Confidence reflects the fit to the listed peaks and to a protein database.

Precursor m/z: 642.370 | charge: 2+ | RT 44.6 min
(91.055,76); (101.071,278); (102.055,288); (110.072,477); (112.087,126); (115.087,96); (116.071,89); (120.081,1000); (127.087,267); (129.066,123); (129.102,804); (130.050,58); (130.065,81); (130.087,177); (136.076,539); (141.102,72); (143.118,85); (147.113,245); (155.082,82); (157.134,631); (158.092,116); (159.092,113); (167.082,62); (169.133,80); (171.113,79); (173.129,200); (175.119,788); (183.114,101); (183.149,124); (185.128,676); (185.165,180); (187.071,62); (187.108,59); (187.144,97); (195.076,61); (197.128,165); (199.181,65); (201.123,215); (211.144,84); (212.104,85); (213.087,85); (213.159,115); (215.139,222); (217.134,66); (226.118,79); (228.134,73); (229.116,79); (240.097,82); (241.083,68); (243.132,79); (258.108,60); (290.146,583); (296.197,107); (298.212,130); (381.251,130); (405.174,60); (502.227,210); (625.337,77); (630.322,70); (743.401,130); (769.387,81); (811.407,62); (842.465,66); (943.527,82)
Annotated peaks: 112.087 immonium R-17, 157.134 a2, 158.092 y1-17, 175.119 y1, 185.128 b2, 290.146 y2, 298.212 b3, 381.251 b4-18, 405.174 y3, 502.227 y4, 769.387 y6-17
Likeliest peptide: AILTVLK[Carbamyl]PDDR
Certainty: 35%
Other candidates: none of these - 65%

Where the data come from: Cleavage enzyme: trypsin. Precursor fragmentation: HCD.